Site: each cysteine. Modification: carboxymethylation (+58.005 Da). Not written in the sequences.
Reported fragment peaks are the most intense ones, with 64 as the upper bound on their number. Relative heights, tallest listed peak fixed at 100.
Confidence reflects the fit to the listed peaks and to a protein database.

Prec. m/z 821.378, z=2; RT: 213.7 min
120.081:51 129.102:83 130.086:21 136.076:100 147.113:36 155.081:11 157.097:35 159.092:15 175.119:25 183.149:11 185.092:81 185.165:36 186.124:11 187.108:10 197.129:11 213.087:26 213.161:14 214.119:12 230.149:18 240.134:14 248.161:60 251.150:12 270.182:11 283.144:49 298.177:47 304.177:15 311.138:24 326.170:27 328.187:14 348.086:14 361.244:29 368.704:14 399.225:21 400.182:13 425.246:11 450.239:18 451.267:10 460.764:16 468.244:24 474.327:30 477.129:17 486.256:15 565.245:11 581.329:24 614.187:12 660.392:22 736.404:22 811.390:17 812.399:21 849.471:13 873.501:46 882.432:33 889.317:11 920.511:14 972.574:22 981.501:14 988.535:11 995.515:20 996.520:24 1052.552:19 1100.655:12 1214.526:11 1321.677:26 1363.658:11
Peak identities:
147.113 y1
882.432 y7
981.501 y8
1052.552 y9
348.086 b3
477.129 b4
129.102 y1-H2O
130.086 y1-NH3
120.081 Imm-F
Peptide matches:
#1 CGEEIAVQFVDM(ox)VK | 90%
PTMs: oxidation on M12; Chemical formula: C70H112N16O25S2; Intensity explained: 19%; Backbone bonds with an ion: 6 of 13; Precursor neutral mass: 1640.741 Da; Residues whose order the peaks leave open: C1-E3, Q8-V13

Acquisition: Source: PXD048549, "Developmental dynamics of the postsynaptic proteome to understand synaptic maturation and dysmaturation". Species listed for the study: Callithrix jacchus and Mus musculus. The sample: health: normal; time: adult; extract: postsynaptic density fraction. Enzymatic digestion was performed using trypsin. Instrument: Q Exactive HF-X; fragmentation: HCD.